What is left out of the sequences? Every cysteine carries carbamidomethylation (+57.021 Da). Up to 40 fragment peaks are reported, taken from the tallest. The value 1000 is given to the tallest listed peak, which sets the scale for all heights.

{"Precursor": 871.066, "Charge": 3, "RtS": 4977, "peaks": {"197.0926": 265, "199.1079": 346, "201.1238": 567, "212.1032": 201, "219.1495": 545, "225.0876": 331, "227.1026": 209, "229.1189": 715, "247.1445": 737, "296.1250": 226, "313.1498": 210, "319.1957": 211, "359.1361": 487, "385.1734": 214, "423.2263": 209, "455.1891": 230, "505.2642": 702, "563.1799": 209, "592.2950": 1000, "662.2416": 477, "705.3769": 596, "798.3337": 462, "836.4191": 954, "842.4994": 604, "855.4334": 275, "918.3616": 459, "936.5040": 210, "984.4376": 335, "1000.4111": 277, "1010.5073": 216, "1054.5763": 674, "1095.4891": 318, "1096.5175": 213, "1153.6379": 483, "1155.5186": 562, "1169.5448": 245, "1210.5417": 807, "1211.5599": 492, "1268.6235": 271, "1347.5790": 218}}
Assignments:
319.20: y3
505.26: y5
592.30: y6
705.38: y7
836.42: y8
1210.54: y11
563.18: b5
662.24: b6
918.36: b9
201.12: y2-NH3
1000.41: b10-NH3
Best match: AECSDVANAVLDGVDCVMLSGETAK
Match confidence: fairly confident, 90%
Modified residues: only the fixed ones
Monoisotopic mass: 2610.1612 Da
Bond coverage: 9 of 24
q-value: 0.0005
Measured neutral mass: 2610.176 Da
Stretches of unproven order: A1-D5, A7-A9, V10-V14, D15-V17, G21-E22, T23-K25

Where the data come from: The enzyme used for digestion was trypsin. These are HCD spectra.